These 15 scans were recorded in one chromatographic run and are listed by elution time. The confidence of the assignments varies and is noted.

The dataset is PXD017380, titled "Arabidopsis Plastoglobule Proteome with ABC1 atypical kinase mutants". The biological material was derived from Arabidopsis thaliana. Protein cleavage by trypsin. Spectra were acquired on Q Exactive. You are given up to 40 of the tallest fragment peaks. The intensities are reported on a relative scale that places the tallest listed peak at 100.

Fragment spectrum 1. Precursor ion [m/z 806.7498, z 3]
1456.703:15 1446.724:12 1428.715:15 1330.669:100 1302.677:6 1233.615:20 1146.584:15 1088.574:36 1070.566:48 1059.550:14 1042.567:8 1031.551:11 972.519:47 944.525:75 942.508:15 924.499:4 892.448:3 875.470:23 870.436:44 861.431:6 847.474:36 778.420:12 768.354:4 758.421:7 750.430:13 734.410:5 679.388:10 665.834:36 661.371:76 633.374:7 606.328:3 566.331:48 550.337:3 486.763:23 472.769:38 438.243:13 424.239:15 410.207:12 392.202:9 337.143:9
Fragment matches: y5 566.331, y7 +PS[+27.9949] 778.420, y8 +P 875.470, y9 +P 972.519, y9^2 486.763, y10 +S 1059.550, y11 +S 1146.584, y12 +S 1233.615, y13 +P 1330.669, y13^2 665.834, y17^2 870.436, b10 1088.574, b14 1446.724, y17-18^2 861.431, b6-18 661.371, b7-18 758.421, b9-18 942.508, b10-18 1070.566, b14-18 1428.715, internal PPSQ 410.207, internal PQKPV 550.337, internal PVPPSQ 606.328
Candidate: EPQKPVPPSQPSSSPPPS[+27.9949]PPPQK
Conf.: very low, 25%
Runners-up: EPQKPVPPSQPSSS[+27.9949]PPPSPPPQK (very low, 5%)
The peaks do not settle the modification site.

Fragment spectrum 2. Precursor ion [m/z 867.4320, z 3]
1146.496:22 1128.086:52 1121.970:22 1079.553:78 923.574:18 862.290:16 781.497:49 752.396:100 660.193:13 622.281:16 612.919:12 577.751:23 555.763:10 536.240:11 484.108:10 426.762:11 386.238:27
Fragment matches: y4 386.238, y8 781.497, y9^2 +A 426.762, y10 +A 923.574, y24^2 1079.553, y25^2 +P 1128.086
Candidate: EDTPPATASSDSSSTTAAAAPAKVPAAK
Conf.: low, 60%
Runners-up: none in contention

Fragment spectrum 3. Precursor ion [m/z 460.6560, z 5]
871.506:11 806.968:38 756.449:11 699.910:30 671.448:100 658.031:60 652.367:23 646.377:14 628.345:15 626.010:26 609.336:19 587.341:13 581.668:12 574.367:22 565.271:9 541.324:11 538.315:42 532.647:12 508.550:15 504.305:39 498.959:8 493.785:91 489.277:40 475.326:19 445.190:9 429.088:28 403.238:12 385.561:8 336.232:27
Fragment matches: y4 475.326, y6 +PV 671.448, y6^2 336.232, y12^2 699.910, y13^2 +L 756.449, y14^2 +T 806.968, y14^3 538.315, y15^3 +F 587.341, y17^3 +PD 658.031, y15-18^2 871.506
Candidate: GQAAPDFTLKDQNGK[+57.0215]PVSLKK
Conf.: very low, 20%
Runners-up: GQAAPDFTLK[+57.0215]DQNGKPVSLKK (very low, 20%)
The peaks do not settle the modification site.

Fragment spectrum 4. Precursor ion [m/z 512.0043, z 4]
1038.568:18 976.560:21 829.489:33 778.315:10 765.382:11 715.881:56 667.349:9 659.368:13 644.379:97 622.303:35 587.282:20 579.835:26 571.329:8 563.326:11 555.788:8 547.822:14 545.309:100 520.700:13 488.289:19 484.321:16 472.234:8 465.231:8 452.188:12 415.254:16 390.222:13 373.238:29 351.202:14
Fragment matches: y4 488.289, y5 +G 545.309, y6 +V 644.379, y7 +K[+57.0215] 829.489, y7^2 415.254, y8 +F 976.560, y11^2 +DNQ 667.349, y12^2 +P 715.881
Candidate: YQAHDPDNQFK[+57.0215]VGDVVR
Conf.: low, 40%
Runners-up: none in contention

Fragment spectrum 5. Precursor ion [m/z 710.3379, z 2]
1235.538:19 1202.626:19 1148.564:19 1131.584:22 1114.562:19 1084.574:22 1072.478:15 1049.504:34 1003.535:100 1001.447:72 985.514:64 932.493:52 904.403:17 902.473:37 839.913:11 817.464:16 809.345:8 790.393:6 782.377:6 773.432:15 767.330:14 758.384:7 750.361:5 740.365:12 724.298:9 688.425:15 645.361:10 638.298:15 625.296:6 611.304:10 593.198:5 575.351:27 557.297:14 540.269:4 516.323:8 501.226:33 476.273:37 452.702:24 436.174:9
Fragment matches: y6 638.298, y7 +E 767.330, y8 +H 904.403, y8^2 452.702, y9 +P 1001.447, y9^2 501.226, y10 +A 1072.478, y11 +Y 1235.538, b7 782.377
Candidate: AIYAPHEGGYEGR
Conf.: very high, 99%
Runners-up: none in contention
PTMs: none | Elemental formula: C63H90N18O20 | From protein: NAD(P)H-quinone oxidoreductase subunit N, chloroplastic (ndhN, Q9LVM2) | Location: 76-88 | Taxon: Arabidopsis thaliana | Residues the ladder does not order: A1-I2, G8-R13

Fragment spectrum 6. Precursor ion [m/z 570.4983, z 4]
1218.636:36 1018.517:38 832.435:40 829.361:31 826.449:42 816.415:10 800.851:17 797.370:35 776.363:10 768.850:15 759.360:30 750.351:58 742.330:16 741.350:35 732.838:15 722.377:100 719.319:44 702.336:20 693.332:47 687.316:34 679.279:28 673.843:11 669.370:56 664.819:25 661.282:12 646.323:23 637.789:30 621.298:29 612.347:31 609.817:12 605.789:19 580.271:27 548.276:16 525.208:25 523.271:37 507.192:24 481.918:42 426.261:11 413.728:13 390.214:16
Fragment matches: y8^2 580.271, y9^2 +D 637.789, y10^2 +Y 719.319, y11^2 +Y 800.851, y12^2 +G 829.361, b5 525.208, b7 +PG 679.279, b5-18 507.192, b7-18 661.282
Candidate: EHGNSPGYYDGRYWTM[+31.9898]WK
Conf.: very low, 15%
Runners-up: EHGNSPGYYDGRYW[+31.9898]TMWK (very low, 10%); EHGNSPGYYDGRYWTMW[+31.9898]K (very low, 10%)
The peaks do not settle the modification site.

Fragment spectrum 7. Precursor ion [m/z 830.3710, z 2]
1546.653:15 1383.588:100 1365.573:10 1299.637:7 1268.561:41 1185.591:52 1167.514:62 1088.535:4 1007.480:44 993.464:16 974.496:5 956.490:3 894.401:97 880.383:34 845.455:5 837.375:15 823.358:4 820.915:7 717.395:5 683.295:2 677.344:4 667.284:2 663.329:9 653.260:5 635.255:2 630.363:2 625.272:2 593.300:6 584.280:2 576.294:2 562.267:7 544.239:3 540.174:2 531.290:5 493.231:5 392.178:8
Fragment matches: y5 663.329, y6 +C[+71.0371] 837.375, y7 +G 894.401, y8 +I 1007.480, y9 +C[+57.0215] 1167.514, y10 +T 1268.561, y11 +D 1383.588, y12 +Y 1546.653, b3 +IYD 392.178, b4 +T 493.231, b5 +C[+57.0215] 653.260, y11-18 1365.573, y11-18^2 683.295, b5-18 635.255, a5 625.272
Candidate: IYDTC[+57.0215]IGC[+71.0371]TQC[+57.0215]VR
Conf.: moderate, 75%
Runners-up: none in contention

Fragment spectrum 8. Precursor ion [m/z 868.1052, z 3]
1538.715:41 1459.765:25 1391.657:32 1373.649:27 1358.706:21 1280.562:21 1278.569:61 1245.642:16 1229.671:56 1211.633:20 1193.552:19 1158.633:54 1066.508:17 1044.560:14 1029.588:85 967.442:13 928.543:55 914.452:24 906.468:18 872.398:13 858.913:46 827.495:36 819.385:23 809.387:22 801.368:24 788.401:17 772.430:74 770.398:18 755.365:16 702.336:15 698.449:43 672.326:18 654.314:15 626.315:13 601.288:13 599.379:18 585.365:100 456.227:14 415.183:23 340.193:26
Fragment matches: y5 585.365, y6 +L 698.449, y7 +E 827.495, y8 +T 928.543, y9 +T 1029.588, y10 +E 1158.633, y11 +A 1229.671, y12 +E 1358.706, y13 +T 1459.765, b7 702.336, b14 1373.649, y17-18^2 906.468, b8-18 755.365, internal PATTTE 601.288
Candidate: ATTEVGE[+14.0157]APATTTEAETTELPEIVK
Conf.: very low, 20%
Runners-up: ATTE[+14.0157]VGEAPATTTEAETTELPEIVK (very low, 20%)
The peaks do not settle the modification site.

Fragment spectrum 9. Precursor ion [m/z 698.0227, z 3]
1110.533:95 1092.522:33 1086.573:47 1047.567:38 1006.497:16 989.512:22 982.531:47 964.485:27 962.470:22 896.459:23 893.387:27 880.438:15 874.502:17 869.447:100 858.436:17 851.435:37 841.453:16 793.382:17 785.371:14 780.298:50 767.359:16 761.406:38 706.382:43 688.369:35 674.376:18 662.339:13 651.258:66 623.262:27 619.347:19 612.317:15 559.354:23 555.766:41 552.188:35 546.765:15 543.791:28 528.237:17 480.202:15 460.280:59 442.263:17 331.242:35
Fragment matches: y3 +LAK 331.242, y4 +E 460.280, y5 +V 559.354, y6 +D 674.376, y7 +S 761.406, y8 +L 874.502, y10 +PD[+23.9581] 1110.533, y10^2 555.766, y11^2 +L 612.317, b5 619.347, b6 +S 706.382, b7 +Y 869.447, b8 +L 982.531, b13^2 767.359, y4-18 442.263, y10-18 1092.522, y10-18^2 546.765, b6-18 688.369, b7-18 851.435, b17-18^2 964.485, a7 841.453, internal PD[+23.9581]LSD 552.188, internal PD[+23.9581]LSDV 651.258
Candidate: KFETLSYLPDLSDVELAK with an aluminium ion in place of three protons (+23.958 Da); the site is not settled
Conf.: high, 90%
Runners-up: none in contention

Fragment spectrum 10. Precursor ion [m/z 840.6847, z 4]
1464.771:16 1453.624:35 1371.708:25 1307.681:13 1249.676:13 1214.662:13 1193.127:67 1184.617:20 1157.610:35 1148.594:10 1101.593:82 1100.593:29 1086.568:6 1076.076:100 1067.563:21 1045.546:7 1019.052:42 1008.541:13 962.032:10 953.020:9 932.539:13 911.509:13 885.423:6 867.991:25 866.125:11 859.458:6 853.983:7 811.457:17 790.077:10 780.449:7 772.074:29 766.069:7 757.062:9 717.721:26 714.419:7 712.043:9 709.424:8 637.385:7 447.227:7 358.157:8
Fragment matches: b8 932.539, b11^2 +KVN 637.385, b14^2 +YAN 811.457, b15^2 +I 867.991, b16^2 +S 911.509, b17^2 +T 962.032, b18^2 +N 1019.052, b19^2 +N 1076.076, b19^3 717.721, b20^2 +Y 1157.610, b20^3 772.074, b21^2 +A 1193.127, b22^2 +L 1249.676, b24^2 +DE 1371.708, b17-18^2 953.020, b19-17^2 1067.563, b20-18^2 1148.594, b21-17^2 1184.617
Candidate: YPVVVRFAKVNYANISTNNYALDEVEEVAA isolated at M+1
Conf.: high, 90%
Runners-up: none in contention
PTMs: none | Elemental formula: C152H232N38O48 | Residues the ladder does not order: Y1-A8, K9-N11, Y12-N14, D23-E24, V25-A30

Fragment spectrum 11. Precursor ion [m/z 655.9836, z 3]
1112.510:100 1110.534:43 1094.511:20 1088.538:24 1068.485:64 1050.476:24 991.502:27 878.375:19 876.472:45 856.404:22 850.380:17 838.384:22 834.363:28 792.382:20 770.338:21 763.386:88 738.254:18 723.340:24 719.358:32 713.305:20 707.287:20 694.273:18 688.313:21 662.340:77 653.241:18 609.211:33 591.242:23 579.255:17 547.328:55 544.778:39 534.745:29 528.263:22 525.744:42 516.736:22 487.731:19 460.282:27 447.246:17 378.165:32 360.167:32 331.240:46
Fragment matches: y3 +LAK 331.240, y4 +E 460.282, y6 +DS 662.340, y7 +T 763.386, y8 +L 876.472, y9 +D 991.502, y10 +P 1088.538, y10^2 544.778, b7 878.375, y9-17^2 487.731
Candidate: FETLSYLPDLTDSELAK, carrying an aluminium ion in place of three protons (+23.958 Da) at an undetermined site
Conf.: low, 40%
Runners-up: none in contention

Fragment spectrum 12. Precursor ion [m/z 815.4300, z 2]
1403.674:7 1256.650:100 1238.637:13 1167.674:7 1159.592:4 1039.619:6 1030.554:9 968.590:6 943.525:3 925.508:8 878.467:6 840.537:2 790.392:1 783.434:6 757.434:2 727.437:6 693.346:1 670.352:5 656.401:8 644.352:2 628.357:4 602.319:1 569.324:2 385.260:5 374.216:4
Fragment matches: y3 +PLR 385.260, y5 +GW[+15.9949] 644.352, y6 +I 757.434, y7 +W 943.525, y8 +S 1030.554, y9 +E 1159.592, y10 +P 1256.650, y11 +M[+15.9949] 1403.674, b3 +ILM[+15.9949] 374.216, y4-18 569.324, y10-18 1238.637, y11-18^2 693.346, parent-64^2 783.434
Candidate: ILM[+15.9949]PESWIGW[+15.9949]PLR
Conf.: moderate, 65%
Runners-up: ILM[+15.9949]PESW[+15.9949]IGWPLR (very low, 5%)
The peaks do not settle the modification site.

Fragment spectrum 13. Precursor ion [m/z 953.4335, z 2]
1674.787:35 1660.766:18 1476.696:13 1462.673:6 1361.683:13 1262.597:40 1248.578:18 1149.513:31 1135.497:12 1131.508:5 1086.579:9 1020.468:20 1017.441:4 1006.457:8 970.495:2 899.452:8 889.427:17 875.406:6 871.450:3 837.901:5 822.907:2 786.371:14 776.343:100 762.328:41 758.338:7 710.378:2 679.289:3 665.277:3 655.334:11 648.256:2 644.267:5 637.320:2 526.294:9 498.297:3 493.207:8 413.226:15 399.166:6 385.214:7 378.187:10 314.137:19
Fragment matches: y4 493.207, y5 +W 679.289, y6 +P 776.343, y7 +I 889.427, y8 +M 1020.468, y9 +E 1149.513, y10 +L 1262.597, y12 +DV 1476.696, y14 +PT 1674.787, y14^2 837.901, b6 644.267, b9 +LEM 1017.441, y6-18 758.338, y9-18 1131.508, internal PTD 314.137, internal PWD 399.166, internal PTDVLE 655.334
Candidate: AC[+57.0215]PTDVLEMIPWDGC[+71.0371]K
Conf.: moderate, 75%
Runners-up: none in contention

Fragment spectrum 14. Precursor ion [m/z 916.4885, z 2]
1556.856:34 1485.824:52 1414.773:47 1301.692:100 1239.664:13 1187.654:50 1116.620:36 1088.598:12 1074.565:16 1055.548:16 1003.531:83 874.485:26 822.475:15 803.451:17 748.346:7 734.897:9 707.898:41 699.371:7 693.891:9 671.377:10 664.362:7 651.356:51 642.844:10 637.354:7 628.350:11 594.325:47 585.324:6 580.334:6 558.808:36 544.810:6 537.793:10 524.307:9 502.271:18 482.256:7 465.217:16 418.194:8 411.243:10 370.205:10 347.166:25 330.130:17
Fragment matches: y4 418.194, y12 1239.664, b3 +FVW[+31.9898] 465.217, b6 +KPL 803.451, b7 +A 874.485, b8 +E 1003.531, b8^2 502.271, b9 +I 1116.620, b9^2 558.808, b10 +A 1187.654, b10^2 594.325, b11 +N 1301.692, b11^2 651.356, b12 +L 1414.773, b12^2 707.898, b13 +A 1485.824, b14 +A 1556.856, y3-17 330.130, b10-18^2 585.324, b11-17^2 642.844, b12-17^2 699.371, b13-17^2 734.897, internal PLAEI 524.307
Candidate: FVW[+31.9898]KPLAEIANLAAQE
Conf.: high, 85%
Runners-up: none in contention
PTMs: dioxidation on W3 | Elemental formula: C85H130N20O25 | From protein: NAD(P)H-quinone oxidoreductase subunit N, chloroplastic (ndhN, Q9LVM2) | Location: 194-209 | Taxon: Arabidopsis thaliana | Residues the ladder does not order: F1-W3, P5-L6, Q15-E16

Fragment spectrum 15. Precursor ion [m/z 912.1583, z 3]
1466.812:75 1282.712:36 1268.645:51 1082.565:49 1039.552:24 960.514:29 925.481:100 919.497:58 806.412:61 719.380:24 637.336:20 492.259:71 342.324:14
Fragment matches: y4 492.259, y6 +NL 719.380, y7 +S 806.412, y8 +L 919.497, y9 +Y 1082.565, y10 +W 1268.645, b13 1282.712, b15 +IA 1466.812, y17-18^2 960.514
Candidate: IGSLETPVTSSPLIAWYLSNLPGYR
Conf.: high, 90%
Runners-up: none in contention
PTMs: none | Elemental formula: C127H196N30O37 | From protein: Photosystem I reaction center subunit XI, chloroplastic (PSAL, Q9SUI4) | Location: 71-95 | Taxon: Arabidopsis thaliana | Residues the ladder does not order: I1-L13, I14-A15, N20-L21, P22-R25